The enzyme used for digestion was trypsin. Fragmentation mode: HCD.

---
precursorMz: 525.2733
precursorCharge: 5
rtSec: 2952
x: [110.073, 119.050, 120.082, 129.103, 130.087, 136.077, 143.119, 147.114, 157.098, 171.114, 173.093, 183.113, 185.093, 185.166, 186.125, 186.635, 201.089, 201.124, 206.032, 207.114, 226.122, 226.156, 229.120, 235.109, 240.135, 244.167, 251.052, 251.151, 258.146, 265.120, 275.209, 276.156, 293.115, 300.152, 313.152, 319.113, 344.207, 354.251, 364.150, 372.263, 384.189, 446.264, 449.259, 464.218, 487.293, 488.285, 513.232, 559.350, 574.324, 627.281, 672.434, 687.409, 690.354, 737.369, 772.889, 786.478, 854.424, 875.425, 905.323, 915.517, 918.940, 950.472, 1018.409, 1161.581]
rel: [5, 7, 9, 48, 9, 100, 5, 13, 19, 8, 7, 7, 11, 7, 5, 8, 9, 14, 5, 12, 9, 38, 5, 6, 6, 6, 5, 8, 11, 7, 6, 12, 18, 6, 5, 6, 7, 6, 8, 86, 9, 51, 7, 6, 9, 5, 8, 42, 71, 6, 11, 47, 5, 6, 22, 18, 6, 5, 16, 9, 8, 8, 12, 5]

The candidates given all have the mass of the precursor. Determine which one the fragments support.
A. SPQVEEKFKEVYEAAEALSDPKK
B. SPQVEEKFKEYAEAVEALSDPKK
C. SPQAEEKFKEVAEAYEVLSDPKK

Answer: C (SPQAEEKFKEVAEAYEVLSDPKK). Ion matches (b and y): 10 for A, 10 for B and 18 for C.

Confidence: high, 99%
Labelled peaks: 147.114 [y1 +K] | 275.209 [y2 +K] | 372.263 [y3 +P] | 186.635 [y3(2+)] | 487.293 [y4 +D] | 574.324 [y5 +S] | 687.409 [y6 +L] | 344.207 [y6(2+)] | 786.478 [y7 +V] | 915.517 [y8 +E] | 185.093 [b2 +SP] | 313.152 [b3 +Q] | 384.189 [b4 +A] | 513.232 [b5 +E] | 737.369 [b13(2+)] | 772.889 [b14(2+) +A] | 854.424 [b15(2+) +Y] | 918.940 [b16(2+) +E] | 129.103 [y1-18] | 130.087 [y1-17] | 354.251 [y3-18] | 449.259 [y8-18(2+)] | 157.098 [a2] | 143.119 [internal VA-28] | 171.114 [internal VA] | 173.093 [internal AE-28] | 183.113 [internal LS-18] | 201.089 [internal AE] | 201.124 [internal LS] | 207.114 [internal AY-28] | 226.122 [internal PQ] | 226.156 [internal PK] | 229.120 [internal EV] | 235.109 [internal AY] | 240.135 [internal EK-18] | 258.146 [internal EK] | 265.120 [internal YE-28] | 293.115 [internal YE] | 364.150 [internal EAY] | 120.082 [Imm-F] | 136.077 [Imm-Y]